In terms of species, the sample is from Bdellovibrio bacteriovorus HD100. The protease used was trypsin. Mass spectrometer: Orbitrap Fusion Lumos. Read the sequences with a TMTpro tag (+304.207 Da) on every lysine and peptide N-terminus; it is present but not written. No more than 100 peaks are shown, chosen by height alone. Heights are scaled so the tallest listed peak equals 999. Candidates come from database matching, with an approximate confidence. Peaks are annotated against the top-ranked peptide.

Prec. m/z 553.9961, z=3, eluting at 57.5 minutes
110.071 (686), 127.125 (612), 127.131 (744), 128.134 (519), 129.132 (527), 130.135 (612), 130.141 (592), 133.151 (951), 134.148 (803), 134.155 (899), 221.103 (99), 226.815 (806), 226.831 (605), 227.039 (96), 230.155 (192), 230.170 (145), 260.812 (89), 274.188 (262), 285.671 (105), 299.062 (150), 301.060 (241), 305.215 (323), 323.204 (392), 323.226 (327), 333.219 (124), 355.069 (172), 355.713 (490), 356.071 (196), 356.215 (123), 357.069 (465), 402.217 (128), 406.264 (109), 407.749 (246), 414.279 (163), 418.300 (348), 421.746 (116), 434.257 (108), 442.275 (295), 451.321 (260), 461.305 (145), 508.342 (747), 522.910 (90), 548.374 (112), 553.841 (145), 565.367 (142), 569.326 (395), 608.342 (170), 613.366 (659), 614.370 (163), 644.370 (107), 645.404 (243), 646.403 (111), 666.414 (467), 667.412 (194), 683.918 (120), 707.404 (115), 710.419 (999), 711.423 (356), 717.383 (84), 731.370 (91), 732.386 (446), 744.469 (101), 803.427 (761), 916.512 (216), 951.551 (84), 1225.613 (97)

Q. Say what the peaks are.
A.
imm. H: 110.071
tag reporter: 127.125
tag reporter: 127.131
tag reporter: 128.134
tag reporter: 129.132
tag reporter: 130.135
tag reporter: 130.141
tag reporter: 133.151
tag reporter: 134.148
tag reporter: 134.155
intact tag: 305.215
y3²⁺: 323.204
b1: 406.264
y1: 451.321
y2: 508.342
b2: 569.326
y3: 645.404
y3 iso1: 646.403
b3: 732.386
y4: 744.469
b4: 803.427
b5: 916.512

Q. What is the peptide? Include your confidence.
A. TYYAIVHGK (99%)

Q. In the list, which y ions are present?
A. y1, y2, y3 and y4.

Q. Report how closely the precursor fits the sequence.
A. From the calculated m/z, 553.9953, an error of +1.4 ppm follows.

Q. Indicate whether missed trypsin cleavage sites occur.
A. None present.